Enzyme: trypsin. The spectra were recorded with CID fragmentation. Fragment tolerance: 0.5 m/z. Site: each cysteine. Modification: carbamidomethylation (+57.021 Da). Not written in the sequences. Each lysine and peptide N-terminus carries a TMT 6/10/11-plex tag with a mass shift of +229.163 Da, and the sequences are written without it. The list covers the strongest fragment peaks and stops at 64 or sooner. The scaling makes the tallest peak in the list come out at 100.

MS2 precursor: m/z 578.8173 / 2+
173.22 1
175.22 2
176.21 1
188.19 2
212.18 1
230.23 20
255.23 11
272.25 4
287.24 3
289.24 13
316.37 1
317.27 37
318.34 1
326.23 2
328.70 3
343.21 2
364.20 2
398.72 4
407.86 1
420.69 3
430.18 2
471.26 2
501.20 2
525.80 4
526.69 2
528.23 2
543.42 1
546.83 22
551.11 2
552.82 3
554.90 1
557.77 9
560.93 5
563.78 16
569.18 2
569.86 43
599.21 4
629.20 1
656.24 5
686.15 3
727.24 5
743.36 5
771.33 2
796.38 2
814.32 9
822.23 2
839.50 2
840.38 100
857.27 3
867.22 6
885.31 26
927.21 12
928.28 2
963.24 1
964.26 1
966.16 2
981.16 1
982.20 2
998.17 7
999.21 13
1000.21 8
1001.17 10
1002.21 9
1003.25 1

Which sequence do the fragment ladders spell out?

In neutral form, the 2+ precursor at m/z 578.8173 has a mass of 1155.620 Da.

The y-ion series, read from the C-terminus, with a start of 19.018 (water plus a proton):
y2 272.25: +253.23 = a gap (could be P + R, in either order)
y 686.15: +413.90 = a gap (could be G + K(+229.16), in either order)
y 743.36: +57.21 = G
y 840.38: +97.02 = P
Delta (MH+ - last y): 316.25 = S with the terminal +229.16

From the N-terminus, the b series, with one proton (1.007) as its origin:
b1 317.27: +316.26 = S with the terminal +229.16
b 528.23: +210.96 = a gap (could be N + P, in either order)
b 599.21: +70.98 = A
b 656.24: +57.03 = G
b 727.24: +71.00 = A
b 814.32: +87.08 = S
b 885.31: +70.99 = A
MH+ less water exceeds the last b ion by 253.31, corresponding to a gap (could be P + R, in either order)

Given the precursor mass, the b ion at 528.23 and the y ion at 686.15 break bonds that are 56.75 apart: G

Together the steps give SPGGAGASA(253.23 Da), with each open stretch written as its mass.

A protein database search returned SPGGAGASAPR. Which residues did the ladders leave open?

253.23: PR, 253.154 by calculation
The peptide's calculated mass is 1155.620 Da.

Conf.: 99%
Fragment assignments: y2 272.25, a1 289.24, b1 317.27, y10^2+ 420.69, b4 528.23, precursor-18^2+ 569.86, b5 599.21, b6 656.24, y8 686.15, b7 727.24, y9 743.36, b8-18 796.38, b8 814.32, y10 840.38, b9-18 867.22, b9 885.31